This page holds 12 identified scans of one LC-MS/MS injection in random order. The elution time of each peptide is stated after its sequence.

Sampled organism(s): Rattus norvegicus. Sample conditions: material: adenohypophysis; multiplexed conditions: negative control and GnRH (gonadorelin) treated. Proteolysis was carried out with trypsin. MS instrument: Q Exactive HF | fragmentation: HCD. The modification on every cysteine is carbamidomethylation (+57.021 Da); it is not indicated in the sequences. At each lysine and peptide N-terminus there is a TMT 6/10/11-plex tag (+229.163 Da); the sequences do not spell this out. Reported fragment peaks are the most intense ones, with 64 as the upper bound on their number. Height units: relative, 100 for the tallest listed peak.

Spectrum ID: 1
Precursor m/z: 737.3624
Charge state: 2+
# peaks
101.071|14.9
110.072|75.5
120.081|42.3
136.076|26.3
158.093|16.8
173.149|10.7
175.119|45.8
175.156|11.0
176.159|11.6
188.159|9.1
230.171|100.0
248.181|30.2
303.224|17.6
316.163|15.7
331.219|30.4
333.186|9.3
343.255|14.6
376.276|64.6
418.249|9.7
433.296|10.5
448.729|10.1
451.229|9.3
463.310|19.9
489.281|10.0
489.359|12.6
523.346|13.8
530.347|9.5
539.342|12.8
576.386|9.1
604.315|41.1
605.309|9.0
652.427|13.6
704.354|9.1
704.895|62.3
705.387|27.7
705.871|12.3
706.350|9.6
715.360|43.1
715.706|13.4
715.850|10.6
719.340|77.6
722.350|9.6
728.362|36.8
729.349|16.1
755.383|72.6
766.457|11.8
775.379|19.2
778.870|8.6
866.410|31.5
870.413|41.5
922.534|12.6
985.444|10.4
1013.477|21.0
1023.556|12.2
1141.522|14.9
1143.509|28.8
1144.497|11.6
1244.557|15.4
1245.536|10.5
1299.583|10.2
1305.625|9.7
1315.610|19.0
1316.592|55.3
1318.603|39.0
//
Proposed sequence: TSADDFFQGTR
Conf.: 0.99
Ion assignments: {"230.171": "whole tag", "719.340": "b5", "755.383": "y6", "175.119": "y1", "120.081": "F immonium", "870.413": "y7", "604.315": "b4", "728.362": "precursor-H2O^2", "866.410": "b6", "331.219": "b1", "1143.509": "y10", "1013.477": "b7", "303.224": "a1", "158.093": "y1-NH3", "316.163": "y3-NH3", "101.071": "Q immonium", "1141.522": "b8", "985.444": "y8", "1299.583": "b10", "489.281": "b3", "418.249": "b2", "333.186": "y3"}
RT: 33.1 min

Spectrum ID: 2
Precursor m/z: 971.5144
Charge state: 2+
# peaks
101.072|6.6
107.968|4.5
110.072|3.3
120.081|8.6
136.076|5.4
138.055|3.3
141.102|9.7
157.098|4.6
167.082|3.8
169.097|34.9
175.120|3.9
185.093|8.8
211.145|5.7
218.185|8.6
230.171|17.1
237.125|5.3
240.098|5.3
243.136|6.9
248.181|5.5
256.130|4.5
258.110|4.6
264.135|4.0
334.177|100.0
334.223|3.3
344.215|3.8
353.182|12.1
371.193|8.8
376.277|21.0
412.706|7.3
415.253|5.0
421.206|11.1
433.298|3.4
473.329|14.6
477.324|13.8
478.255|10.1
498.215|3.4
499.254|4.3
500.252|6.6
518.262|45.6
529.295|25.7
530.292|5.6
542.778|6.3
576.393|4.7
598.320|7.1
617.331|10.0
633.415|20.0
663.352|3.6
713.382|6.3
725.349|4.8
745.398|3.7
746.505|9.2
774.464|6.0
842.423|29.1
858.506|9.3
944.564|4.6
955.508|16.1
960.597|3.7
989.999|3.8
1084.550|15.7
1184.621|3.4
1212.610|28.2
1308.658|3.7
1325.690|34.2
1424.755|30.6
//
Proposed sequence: NANPSELEQIVPSPAF
Conf.: 0.99
Ion assignments: {"334.177": "y3", "518.262": "y5", "169.097": "internal PA", "1325.690": "b10", "1424.755": "b11", "842.423": "b6", "1212.610": "b9", "529.295": "b3", "230.171": "whole tag", "955.508": "b7", "1084.550": "b8", "353.182": "internal PSPA", "421.206": "y4", "617.331": "y6", "141.102": "internal PA-CO", "371.193": "internal LEQ", "185.093": "internal PS", "120.081": "F immonium", "243.136": "internal EL", "101.072": "Q immonium", "500.252": "y5-H2O", "713.382": "b5", "237.125": "y2", "240.098": "internal EQ-H2O", "415.253": "b2", "258.110": "internal EQ", "157.098": "internal PS-CO", "256.130": "internal SPA", "167.082": "internal PS-H2O", "344.215": "b1", "1308.658": "b10-NH3", "1184.621": "a9"}
RT: 50.1 min

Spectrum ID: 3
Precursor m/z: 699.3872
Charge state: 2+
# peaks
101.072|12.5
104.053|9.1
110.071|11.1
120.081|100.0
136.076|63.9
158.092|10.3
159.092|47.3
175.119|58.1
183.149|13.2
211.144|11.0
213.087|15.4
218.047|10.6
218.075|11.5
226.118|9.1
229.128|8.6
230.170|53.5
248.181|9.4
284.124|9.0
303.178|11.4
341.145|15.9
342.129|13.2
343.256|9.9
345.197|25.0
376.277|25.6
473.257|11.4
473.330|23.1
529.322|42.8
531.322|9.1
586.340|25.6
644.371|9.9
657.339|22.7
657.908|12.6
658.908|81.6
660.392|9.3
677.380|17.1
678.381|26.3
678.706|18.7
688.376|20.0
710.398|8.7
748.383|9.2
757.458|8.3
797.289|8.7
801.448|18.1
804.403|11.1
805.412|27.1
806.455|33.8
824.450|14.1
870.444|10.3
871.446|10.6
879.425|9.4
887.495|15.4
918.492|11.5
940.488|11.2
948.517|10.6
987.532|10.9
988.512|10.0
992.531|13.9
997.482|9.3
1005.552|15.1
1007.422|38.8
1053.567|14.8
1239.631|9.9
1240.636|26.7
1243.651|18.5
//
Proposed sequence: DLTQ(+0.98)LFGFAR
Conf.: 0.98
Ion assignments: {"120.081": "F immonium", "175.119": "y1", "230.170": "whole tag", "345.197": "b1", "688.376": "b4", "801.448": "b5", "1005.552": "b7", "1053.567": "y9", "940.488": "y8", "987.532": "b7-H2O", "948.517": "b6", "158.092": "y1-NH3", "988.512": "b7-NH3", "710.398": "y6", "229.128": "y2-NH3"}
RT: 51.7 min

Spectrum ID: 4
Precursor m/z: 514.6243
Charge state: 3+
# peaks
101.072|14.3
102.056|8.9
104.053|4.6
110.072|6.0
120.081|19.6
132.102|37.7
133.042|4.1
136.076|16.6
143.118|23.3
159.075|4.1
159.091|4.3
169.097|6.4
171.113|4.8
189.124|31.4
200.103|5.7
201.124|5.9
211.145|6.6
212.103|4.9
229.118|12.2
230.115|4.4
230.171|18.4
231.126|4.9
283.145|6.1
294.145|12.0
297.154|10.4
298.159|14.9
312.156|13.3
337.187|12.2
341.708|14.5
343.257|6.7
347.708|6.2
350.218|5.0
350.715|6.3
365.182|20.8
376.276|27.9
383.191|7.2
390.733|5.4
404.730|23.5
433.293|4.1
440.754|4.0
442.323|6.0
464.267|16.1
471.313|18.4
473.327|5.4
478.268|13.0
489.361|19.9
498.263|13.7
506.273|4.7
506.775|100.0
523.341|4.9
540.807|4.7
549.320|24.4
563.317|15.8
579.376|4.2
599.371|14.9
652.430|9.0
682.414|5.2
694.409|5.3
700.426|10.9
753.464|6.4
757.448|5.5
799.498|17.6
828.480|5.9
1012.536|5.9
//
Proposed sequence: VIHDNFGIVEGL
Conf.: 0.99
Ion assignments: {"506.775": "b7^2", "132.102": "y1", "189.124": "y2", "404.730": "b5^2", "120.081": "F immonium", "230.171": "whole tag", "563.317": "b8^2", "498.263": "b7-NH3^2", "478.268": "b6^2", "102.056": "E immonium", "347.708": "b4^2", "442.323": "b2", "110.072": "H immonium", "1012.536": "b7", "694.409": "b4", "171.113": "y2-H2O"}
RT: 48.1 min

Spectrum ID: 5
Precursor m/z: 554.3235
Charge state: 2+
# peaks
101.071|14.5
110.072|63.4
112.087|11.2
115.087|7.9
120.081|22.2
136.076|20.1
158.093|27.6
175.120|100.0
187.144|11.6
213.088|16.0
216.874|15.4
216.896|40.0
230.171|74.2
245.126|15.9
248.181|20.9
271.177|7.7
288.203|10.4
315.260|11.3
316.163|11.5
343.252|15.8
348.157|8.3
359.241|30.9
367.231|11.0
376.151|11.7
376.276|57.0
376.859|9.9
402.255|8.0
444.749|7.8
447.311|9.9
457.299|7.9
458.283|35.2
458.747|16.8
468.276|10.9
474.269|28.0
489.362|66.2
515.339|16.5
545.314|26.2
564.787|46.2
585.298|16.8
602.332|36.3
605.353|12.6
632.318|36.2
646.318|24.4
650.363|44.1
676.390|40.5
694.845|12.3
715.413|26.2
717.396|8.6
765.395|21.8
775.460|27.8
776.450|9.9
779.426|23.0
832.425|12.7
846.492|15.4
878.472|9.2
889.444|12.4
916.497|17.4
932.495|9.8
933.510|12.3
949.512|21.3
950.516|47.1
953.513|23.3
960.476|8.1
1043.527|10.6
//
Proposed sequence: LN(+0.98)FAVASR
Conf.: 0.99
Ion assignments: {"175.120": "y1", "230.171": "whole tag", "650.363": "y6", "676.390": "b4", "458.283": "b2", "775.460": "b5", "158.093": "y1-NH3", "545.314": "precursor-H2O^2", "120.081": "F immonium", "765.395": "y7", "916.497": "b7-NH3", "245.126": "y2-NH3", "343.252": "b1", "846.492": "b6", "605.353": "b3", "316.163": "y3-NH3", "315.260": "a1", "112.087": "R-NH3 immonium"}
RT: 38.6 min

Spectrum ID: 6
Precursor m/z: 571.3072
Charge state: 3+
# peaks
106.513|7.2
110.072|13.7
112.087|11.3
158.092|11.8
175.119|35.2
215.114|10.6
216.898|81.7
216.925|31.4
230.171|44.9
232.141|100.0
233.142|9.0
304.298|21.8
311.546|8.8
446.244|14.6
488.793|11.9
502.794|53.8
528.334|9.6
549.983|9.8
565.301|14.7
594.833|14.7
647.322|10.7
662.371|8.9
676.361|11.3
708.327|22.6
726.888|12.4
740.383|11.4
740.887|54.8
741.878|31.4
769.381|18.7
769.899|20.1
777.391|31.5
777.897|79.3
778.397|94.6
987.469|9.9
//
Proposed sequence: SQ(+0.98)SNKPSYEGR
Conf.: 0.95
Ion assignments: {"232.141": "y2", "740.887": "b9^2", "502.794": "b5^2", "230.171": "whole tag", "175.119": "y1", "708.327": "y6", "594.833": "b7^2", "565.301": "precursor-H2O^3", "446.244": "b2", "158.092": "y1-NH3", "676.361": "b8^2", "112.087": "R-NH3 immonium", "647.322": "b4", "215.114": "y2-NH3", "233.142": "y2 M+1"}
RT: 13.4 min

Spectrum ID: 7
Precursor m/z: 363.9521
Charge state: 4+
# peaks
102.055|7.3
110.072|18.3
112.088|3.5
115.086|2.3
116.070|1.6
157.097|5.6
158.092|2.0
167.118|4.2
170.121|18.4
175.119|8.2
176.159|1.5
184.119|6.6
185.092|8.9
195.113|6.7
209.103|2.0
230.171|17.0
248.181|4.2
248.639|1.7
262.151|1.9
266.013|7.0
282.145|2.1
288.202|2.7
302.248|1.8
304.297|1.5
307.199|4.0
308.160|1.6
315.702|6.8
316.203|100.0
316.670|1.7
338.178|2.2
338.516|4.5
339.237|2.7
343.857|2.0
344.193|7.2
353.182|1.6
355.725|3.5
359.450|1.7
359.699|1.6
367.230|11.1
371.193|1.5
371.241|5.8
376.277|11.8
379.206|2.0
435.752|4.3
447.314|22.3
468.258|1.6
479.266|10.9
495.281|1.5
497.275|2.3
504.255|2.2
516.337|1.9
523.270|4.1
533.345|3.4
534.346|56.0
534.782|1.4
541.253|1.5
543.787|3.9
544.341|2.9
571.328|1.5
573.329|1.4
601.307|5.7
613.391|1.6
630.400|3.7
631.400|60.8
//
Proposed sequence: HESLRPGGQSR
Conf.: 0.99
Ion assignments: {"110.072": "H immonium", "230.171": "whole tag", "367.230": "b1", "479.266": "y9^2", "175.119": "y1", "102.055": "E immonium", "184.119": "b1^2", "601.307": "y6", "435.752": "y8^2", "543.787": "y10^2", "112.088": "R-NH3 immonium", "339.237": "a1", "504.255": "y5", "158.092": "y1-NH3", "379.206": "y7^2", "262.151": "y2", "359.450": "precursor-H2O^4", "248.639": "b2^2", "359.699": "precursor-NH3^4", "534.782": "y10-H2O^2"}
RT: 7.2 min

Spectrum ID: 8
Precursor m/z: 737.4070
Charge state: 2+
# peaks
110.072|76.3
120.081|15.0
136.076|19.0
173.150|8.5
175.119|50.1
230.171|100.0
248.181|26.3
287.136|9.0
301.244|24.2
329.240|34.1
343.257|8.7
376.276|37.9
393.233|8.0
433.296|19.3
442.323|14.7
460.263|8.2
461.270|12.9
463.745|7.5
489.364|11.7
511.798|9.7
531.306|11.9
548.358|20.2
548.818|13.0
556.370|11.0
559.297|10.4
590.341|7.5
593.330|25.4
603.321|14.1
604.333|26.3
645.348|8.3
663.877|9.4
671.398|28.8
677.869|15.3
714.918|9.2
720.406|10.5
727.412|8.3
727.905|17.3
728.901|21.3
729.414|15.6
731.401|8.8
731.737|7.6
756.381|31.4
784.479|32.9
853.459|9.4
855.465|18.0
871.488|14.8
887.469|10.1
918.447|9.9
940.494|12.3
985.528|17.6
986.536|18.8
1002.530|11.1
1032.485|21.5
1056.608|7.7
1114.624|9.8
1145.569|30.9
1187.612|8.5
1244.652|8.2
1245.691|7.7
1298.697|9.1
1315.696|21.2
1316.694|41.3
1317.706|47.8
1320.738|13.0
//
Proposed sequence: VINWENVSQR
Conf.: 0.99
Ion assignments: {"230.171": "whole tag", "175.119": "y1", "329.240": "b1", "1145.569": "y9", "301.244": "a1", "1032.485": "y8", "728.901": "precursor-NH3^2", "986.536": "b6 M+1", "985.528": "b6", "871.488": "b5", "442.323": "b2", "603.321": "y5", "556.370": "b3", "918.447": "y7"}
RT: 38.3 min

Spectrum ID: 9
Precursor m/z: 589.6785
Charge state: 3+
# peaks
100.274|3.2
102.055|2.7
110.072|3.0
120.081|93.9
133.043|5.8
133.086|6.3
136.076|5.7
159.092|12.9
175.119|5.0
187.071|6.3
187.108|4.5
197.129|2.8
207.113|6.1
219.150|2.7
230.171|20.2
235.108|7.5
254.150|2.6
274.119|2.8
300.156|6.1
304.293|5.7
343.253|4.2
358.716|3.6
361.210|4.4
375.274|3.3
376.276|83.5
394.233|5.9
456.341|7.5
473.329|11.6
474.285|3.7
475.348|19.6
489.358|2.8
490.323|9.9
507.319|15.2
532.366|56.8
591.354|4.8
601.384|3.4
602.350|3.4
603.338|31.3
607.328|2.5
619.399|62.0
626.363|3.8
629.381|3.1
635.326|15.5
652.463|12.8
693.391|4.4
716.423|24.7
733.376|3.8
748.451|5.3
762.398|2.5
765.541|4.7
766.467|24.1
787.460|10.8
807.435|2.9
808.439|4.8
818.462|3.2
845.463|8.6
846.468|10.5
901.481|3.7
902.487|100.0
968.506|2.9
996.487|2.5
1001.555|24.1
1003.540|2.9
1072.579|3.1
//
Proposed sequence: MIELADVFSGVK
Conf.: 0.99
Ion assignments: {"902.487": "b6", "120.081": "F immonium", "376.276": "y1", "619.399": "y4", "532.366": "y3", "603.338": "b3", "716.423": "b4", "766.467": "y5", "1001.555": "b7", "230.171": "whole tag", "475.348": "y2", "787.460": "b5", "235.108": "internal FS", "187.071": "internal AD", "300.156": "internal LAD", "207.113": "internal FS-CO", "748.451": "y5-H2O", "361.210": "b1", "601.384": "y4-H2O", "102.055": "E immonium"}
RT: 53.1 min

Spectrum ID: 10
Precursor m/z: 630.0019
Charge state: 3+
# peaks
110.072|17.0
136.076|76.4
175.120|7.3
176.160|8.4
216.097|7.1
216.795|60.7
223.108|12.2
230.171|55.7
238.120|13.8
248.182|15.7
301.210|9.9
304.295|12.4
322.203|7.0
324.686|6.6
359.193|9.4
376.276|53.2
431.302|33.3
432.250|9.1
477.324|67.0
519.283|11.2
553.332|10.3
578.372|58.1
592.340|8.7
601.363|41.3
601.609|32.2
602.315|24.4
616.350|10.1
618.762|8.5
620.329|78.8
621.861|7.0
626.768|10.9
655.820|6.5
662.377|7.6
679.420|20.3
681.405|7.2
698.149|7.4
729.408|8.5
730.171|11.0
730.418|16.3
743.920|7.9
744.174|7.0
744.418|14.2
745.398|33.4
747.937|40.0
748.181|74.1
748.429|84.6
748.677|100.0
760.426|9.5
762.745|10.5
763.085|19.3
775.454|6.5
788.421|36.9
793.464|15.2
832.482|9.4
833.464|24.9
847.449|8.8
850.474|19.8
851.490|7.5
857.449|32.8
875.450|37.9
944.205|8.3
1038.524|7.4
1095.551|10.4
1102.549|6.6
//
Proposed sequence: MASTPASYGNTTTK
Conf.: 0.99
Ion assignments: {"620.329": "b4", "136.076": "Y immonium", "477.324": "y2", "578.372": "y3", "230.171": "whole tag", "376.276": "y1", "875.450": "b7", "788.421": "b6", "857.449": "b7-H2O", "833.464": "y6-NH3", "602.315": "b4-H2O", "679.420": "y4", "850.474": "y6", "793.464": "y5", "519.283": "b3", "1095.551": "b9", "760.426": "a6", "832.482": "y6-H2O", "432.250": "b2", "1038.524": "b8", "775.454": "y5-H2O"}
RT: 26.3 min

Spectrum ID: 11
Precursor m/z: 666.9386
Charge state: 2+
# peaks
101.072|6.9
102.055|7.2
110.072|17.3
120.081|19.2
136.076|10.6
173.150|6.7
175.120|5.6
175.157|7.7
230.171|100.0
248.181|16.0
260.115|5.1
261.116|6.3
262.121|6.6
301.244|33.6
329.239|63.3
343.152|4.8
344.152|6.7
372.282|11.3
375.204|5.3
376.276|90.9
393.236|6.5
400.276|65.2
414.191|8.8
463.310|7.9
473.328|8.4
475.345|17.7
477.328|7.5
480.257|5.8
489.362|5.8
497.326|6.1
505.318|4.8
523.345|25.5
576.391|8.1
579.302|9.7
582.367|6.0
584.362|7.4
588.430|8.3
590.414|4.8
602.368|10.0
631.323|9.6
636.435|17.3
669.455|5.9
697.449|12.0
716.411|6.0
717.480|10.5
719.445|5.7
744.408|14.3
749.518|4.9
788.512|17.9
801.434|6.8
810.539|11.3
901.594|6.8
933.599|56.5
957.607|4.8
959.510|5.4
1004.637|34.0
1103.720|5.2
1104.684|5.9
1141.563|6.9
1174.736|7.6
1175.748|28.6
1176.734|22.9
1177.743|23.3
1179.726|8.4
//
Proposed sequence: VAPSILFK
Conf.: 0.99
Ion assignments: {"230.171": "whole tag", "376.276": "y1", "400.276": "b2", "329.239": "b1", "933.599": "y6", "1004.637": "y7", "301.244": "a1", "523.345": "y2", "120.081": "F immonium", "636.435": "y3", "697.449": "b5", "372.282": "a2", "810.539": "b6", "584.362": "b4", "497.326": "b3", "669.455": "a5", "749.518": "y4", "957.607": "b7"}
RT: 47.7 min

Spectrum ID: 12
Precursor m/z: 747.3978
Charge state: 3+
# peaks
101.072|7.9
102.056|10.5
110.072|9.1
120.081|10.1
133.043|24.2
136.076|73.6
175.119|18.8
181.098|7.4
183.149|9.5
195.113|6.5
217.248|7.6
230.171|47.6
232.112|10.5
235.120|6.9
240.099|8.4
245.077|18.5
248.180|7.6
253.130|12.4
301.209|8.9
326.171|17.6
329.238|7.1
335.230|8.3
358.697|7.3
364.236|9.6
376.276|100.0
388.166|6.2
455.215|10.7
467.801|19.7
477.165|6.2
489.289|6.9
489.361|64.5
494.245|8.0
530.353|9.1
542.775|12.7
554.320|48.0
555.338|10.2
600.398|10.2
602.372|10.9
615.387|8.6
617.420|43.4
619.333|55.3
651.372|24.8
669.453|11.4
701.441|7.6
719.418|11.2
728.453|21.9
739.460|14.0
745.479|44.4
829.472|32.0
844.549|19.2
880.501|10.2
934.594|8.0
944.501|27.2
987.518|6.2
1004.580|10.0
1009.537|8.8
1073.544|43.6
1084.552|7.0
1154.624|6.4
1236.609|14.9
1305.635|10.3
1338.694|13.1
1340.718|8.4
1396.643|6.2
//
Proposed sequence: M(+15.99)IEPIDEYCVQQLK
Conf.: 0.99
Ion assignments: {"376.276": "y1", "136.076": "Y immonium", "489.361": "y2", "619.333": "b3", "230.171": "whole tag", "745.479": "y4", "1073.544": "b7", "617.420": "y3", "829.472": "b5", "944.501": "b6", "133.043": "C(cam) immonium", "728.453": "y4-NH3", "844.549": "y5", "245.077": "internal DE", "326.171": "internal PID", "1236.609": "b8", "455.215": "internal EPID", "102.056": "E immonium", "600.398": "y3-NH3", "880.501": "b6-CH4SO", "555.338": "b3-CH4SO", "1004.580": "y6", "1009.537": "b7-CH4SO", "101.072": "Q immonium", "1396.643": "b9", "388.166": "internal CVQ"}
RT: 45.1 min